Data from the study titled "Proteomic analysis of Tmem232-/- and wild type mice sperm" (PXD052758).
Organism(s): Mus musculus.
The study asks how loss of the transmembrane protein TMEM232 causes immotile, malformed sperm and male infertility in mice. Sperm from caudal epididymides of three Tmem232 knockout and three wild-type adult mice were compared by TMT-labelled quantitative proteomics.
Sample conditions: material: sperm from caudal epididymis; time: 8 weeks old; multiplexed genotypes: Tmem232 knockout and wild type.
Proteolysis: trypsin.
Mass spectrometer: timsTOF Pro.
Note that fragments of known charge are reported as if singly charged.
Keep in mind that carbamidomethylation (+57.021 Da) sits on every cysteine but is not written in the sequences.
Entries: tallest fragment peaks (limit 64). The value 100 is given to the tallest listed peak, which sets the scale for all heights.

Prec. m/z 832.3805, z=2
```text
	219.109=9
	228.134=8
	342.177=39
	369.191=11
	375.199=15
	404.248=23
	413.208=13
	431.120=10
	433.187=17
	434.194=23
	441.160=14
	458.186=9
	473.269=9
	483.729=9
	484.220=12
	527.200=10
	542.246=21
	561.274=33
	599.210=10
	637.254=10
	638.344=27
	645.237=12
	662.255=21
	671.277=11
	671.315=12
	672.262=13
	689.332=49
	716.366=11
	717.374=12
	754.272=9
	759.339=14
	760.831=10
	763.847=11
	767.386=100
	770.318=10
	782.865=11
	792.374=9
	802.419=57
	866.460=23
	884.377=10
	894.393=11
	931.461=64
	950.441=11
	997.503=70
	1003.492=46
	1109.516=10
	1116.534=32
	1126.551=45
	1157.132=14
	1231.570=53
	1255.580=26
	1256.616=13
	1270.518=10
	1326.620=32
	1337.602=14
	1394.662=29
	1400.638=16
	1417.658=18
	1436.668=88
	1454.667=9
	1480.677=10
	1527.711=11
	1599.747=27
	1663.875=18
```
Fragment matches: y7 = 931.461, y6 = 802.419, y10 = 1231.570, y5 = 689.332, y4 = 561.274, y9 = 1116.534, b5 = 662.255, y11 = 1417.658, b3 = 433.187, y11-NH3 = 1400.638, y3 = 375.199, y5-H2O = 671.315, b4-CH4SO = 484.220, b5-NH3 = 645.237, b3-CH4SO = 369.191
Peptide call: M(ox)VWDNAEIQWEAR (confidence 0.99)
Mods: oxidation on M1
Calculated monoisotopic mass: 1662.7460 Da
Explained intensity: 30%
Bonds covered: 9 of 12
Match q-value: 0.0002
Protein: Ecto-ADP-ribosyltransferase 3 (Art3, Q8R2G4)
Position in protein: 68-80
Organism: Mus musculus
Precursor neutral mass: 1662.746 Da
Order not fixed by the main ion series: M1-V2, E11-R13